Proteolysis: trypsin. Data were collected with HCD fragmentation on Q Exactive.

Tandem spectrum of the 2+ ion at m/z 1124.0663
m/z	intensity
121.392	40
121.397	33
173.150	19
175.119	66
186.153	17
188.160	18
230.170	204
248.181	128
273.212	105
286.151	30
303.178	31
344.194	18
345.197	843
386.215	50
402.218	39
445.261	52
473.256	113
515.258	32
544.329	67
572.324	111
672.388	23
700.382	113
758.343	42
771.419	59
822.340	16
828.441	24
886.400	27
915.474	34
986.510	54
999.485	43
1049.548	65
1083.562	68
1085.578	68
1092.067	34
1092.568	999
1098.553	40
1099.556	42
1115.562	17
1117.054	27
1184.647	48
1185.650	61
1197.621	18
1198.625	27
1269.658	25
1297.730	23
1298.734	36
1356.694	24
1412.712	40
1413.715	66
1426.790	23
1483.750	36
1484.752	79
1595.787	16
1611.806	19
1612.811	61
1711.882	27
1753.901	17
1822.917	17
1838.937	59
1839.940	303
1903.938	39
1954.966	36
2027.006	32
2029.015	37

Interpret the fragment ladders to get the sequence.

From precursor m/z 1124.0663 and charge 2+, the neutral mass comes to 2246.118 Da.

y ladder, starting at 19.018 for water plus a proton, read from the C-terminus:
y1 175.119: +156.101 = R
y2 303.178: +128.059 = Q
y? 822.340: +519.162 = a gap that this step does not resolve
Last y -> MH+ (whole peptide): 1424.79 = a gap that this step does not resolve

From a start of one proton (1.007), the b ions read from the N-terminal end:
b1 345.197: +344.190 = perhaps D, after taking off the terminal +229.16
b2 402.218: +57.021 = G
b3 473.256: +71.038 = A
b4 572.324: +99.068 = V
b5 700.382: +128.058 = Q
b6 771.419: +71.037 = A
b7 828.441: +57.022 = G
b8 915.474: +87.033 = S
b9 986.510: +71.036 = A
b10 1085.578: +99.068 = V
b11 1184.647: +99.069 = V
b12 1297.730: +113.083 = L/I

Given the precursor mass, the b ion at 1297.730 and the y ion at 822.340 break bonds that are 128.06 apart: Q

Together the steps give {344.190}GAVQAGSAVVLQ{519.162}QR, with each open stretch written as its mass. Mass does not tell L from I, so L stands for either.

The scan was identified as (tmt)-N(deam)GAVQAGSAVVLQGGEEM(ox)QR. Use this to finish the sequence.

344.190 = (tmt)-N(deam) (calculated 344.190)
519.162 = GGEEM(ox) (calculated 519.164)
Whole peptide: calculated 2246.116 Da, measured 2246.118.

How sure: 0.99
Peak annotations: 175.119: y1; 230.170: whole tag; 286.151: y2-17; 303.178: y2; 345.197: b1; 386.215: y3-64; 402.218: b2; 445.261: a3; 473.256: b3; 515.258: y4-64; 544.329: a4; 572.324: b4; 672.388: a5; 700.382: b5; 758.343: y7-64; 771.419: b6; 822.340: y7; 828.441: b7; 886.400: y8-64; 915.474: b8; 986.510: b9; 999.485: y9-64; 1085.578: b10; 1092.067: precursor-64^2; 1098.553: y10-64; 1099.556: y10-64 iso1; 1184.647: b11; 1185.650: b11 iso1; 1197.621: y11-64; 1198.625: y11-64 iso1; 1297.730: b12; 1298.734: b12 iso1; 1412.712: y14-64; 1413.715: y14-64 iso1; 1483.750: y15-64; 1611.806: y16-64; 1838.937: y19-64